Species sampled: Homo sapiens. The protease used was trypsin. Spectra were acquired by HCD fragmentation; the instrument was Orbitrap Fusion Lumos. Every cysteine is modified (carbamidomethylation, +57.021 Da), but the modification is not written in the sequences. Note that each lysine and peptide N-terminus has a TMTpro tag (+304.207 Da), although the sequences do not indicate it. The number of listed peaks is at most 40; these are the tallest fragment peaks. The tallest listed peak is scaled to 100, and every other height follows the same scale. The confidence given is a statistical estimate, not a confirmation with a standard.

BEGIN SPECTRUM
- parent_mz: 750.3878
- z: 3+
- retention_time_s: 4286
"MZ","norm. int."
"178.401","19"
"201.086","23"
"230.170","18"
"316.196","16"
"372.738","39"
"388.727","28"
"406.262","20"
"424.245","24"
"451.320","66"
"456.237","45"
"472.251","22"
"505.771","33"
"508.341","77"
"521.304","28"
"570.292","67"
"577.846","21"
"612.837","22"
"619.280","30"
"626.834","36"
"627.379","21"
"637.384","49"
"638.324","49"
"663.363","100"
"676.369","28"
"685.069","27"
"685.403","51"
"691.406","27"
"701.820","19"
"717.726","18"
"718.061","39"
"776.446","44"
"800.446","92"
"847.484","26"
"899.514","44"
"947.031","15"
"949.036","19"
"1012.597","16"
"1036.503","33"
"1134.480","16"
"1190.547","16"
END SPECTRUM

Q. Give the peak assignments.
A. 800.446: y4, 508.341: y2, 570.292: b7-H3PO4²⁺, 451.320: y1, 637.384: y3, 456.237: b5-H3PO4²⁺, 899.514: y5, 718.061: p-H3PO4³⁺ isotope, 372.738: b4-H3PO4²⁺, 626.834: b8-H3PO4²⁺, 505.771: b6-H3PO4²⁺, 619.280: b7²⁺, 676.369: b9-H3PO4²⁺, 406.262: b1, 717.726: p-H3PO4³⁺, 1012.597: y6, 316.196: b3-H3PO4²⁺

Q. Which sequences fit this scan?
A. TRS[Phospho]LS[Phospho]VEIVYEGK (prob. 98%)

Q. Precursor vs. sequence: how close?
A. The theoretical value, m/z 750.3874, yields a relative error of +0.6 ppm.

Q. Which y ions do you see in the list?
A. y1, y2, y3, y4, y5 and y6.

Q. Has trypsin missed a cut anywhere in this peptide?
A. The missed-cleavage count is 1, with no cut after R2.